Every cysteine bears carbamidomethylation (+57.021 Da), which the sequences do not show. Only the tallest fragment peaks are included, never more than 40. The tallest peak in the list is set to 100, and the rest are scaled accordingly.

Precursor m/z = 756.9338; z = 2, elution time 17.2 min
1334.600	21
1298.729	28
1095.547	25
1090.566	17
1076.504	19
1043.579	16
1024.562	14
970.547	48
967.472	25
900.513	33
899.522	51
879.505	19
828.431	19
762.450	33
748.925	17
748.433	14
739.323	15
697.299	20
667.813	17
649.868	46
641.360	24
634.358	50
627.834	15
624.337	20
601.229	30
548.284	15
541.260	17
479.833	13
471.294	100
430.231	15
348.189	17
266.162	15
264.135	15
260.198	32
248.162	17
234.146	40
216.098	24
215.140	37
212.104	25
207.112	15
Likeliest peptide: TITNLAHKYPNLK (confidence 0.99)
Modifications: none
Calculated monoisotopic mass: 1511.8460 Da
Mass error: +4.6 ppm
Matched intensity: 54%
Cleavages seen: 8 of 12
Residues whose order the peaks leave open: T1-I2, T3-N4, P10-N11, L12-K13
Identified fragments: y2 (260.198); y4 (471.294); y5 (634.358); y6 (762.450); y7 (899.522); y8 (970.547); y11 (1298.729); y11²⁺ (649.868); b2 (215.140); b4 (430.231); b8 (879.505); y11-NH3²⁺ (641.360); b9-H2O (1024.562); internal PN (212.104); internal TN (216.098); internal HK (266.162)

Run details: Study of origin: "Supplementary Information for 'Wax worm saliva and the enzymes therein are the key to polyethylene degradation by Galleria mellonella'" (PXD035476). Source organism: Galleria mellonella. Experimental condition: material: saliva; time: larva; medium: beeswax. Peptides were generated by digestion with trypsin. What were the spectra measured on? Q Exactive HF.